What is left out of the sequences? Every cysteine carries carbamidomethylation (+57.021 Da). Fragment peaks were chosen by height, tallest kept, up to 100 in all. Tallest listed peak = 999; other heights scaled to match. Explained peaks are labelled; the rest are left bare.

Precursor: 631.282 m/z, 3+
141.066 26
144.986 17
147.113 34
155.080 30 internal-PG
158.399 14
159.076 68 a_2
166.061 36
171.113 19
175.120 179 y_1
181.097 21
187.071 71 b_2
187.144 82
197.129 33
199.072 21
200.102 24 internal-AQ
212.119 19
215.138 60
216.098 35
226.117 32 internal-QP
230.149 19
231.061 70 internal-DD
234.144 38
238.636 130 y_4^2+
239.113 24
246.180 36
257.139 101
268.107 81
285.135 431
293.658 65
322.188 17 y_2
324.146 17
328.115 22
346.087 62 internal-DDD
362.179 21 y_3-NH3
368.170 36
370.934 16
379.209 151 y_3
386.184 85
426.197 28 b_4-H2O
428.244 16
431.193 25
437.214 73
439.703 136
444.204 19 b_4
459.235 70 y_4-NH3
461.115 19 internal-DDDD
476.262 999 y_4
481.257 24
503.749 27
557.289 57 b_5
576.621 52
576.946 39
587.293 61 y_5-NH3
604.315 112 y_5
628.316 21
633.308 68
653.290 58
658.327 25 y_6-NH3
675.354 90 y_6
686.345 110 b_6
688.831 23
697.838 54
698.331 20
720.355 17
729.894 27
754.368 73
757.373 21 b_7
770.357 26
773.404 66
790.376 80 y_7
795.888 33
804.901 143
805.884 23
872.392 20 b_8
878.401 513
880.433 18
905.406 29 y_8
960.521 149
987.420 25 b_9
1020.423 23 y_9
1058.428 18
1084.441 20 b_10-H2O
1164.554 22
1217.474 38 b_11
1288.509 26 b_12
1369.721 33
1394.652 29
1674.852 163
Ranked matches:
- GEKELEADDDDAQPGFR	99%
Modified residues: none; Molecular formula: C78H118N22O33; Cleavages seen: 14 of 16; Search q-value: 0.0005; Source protein: Major facilitator superfamily (MFS) profile domain-containing protein (SMACR_03677, A0A8S8ZW77); Location: 497-513; Observed mass: 1890.824 Da; Order taken from the database: G1-E2, K3-E4

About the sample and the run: The analysed material came from Sordaria macrospora. Recorded for this sample: material: mycelium; medium: biomalt maize medium (BMM), liquid; time: 3 days growth; extract: anti-TagRFP-T pulldown, in-gel tryptic digest. Protease used: trypsin. Run on Q Exactive HF. Where isotope peaks gave a fragment's charge, it was converted to its singly charged m/z.